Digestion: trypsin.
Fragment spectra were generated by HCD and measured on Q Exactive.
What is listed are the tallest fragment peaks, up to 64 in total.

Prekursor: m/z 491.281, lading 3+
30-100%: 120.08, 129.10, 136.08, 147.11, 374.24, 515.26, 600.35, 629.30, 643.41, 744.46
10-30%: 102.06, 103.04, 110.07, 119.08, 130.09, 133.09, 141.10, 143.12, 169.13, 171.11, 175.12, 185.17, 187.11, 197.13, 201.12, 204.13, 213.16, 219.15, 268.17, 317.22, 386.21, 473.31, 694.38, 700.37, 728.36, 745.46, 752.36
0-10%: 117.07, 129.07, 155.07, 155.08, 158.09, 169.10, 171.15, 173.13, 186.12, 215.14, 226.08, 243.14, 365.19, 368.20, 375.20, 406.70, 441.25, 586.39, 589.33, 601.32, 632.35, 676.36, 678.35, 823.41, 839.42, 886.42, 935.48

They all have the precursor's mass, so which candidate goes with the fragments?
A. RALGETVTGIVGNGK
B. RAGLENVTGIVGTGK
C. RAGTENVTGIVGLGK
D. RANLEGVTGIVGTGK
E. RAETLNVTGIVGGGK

Answer: C

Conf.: 99%
Annotated peaks:
y1 147.11
y2 204.13
y3 317.22
y4 374.24
y5 473.31
y6 586.39
y7 643.41
y8 744.46
b4 386.21
b5 515.26
b6 629.30
b7 728.36
y1-H2O 129.10
y1-NH3 130.09
y2-H2O 186.12
y2-NH3 187.11
b4-H2O 368.20
b8-NH3++ 406.70
a7 700.37
E immonium 102.06